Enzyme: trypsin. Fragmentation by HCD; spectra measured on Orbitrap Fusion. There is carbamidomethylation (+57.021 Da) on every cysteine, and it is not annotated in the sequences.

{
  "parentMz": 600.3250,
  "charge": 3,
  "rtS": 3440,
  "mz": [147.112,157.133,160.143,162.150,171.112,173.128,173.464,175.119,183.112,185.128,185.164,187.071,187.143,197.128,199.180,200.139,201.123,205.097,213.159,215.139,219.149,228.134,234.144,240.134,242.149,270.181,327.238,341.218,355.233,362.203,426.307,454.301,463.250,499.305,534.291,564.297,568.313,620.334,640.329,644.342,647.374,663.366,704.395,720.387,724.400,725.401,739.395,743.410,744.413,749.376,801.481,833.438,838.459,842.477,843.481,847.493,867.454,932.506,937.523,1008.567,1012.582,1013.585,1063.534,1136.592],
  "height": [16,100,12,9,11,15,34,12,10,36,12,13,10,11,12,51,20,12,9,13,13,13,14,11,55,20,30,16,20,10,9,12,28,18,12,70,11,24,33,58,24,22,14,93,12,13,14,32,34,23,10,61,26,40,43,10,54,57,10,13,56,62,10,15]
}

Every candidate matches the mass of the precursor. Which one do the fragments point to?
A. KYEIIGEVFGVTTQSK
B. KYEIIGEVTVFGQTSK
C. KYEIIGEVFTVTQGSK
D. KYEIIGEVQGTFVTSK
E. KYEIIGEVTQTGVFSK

Final answer: A, KYEIIGEVFGVTTQSK. Tally of matched b and y ions: 14 for A, 9 for B, 9 for C, 9 for D and 8 for E.

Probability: 0.99
Labelled peaks:
- y1, 147.112
- y2, 234.144
- y3, 362.203
- y4, 463.250
- y5, 564.297
- y6, 663.366
- y7, 720.387
- y8, 867.454
- b4, 534.291
- b5, 647.374
- b6, 704.395
- b7, 833.438
- b8, 932.506
- b10, 1136.592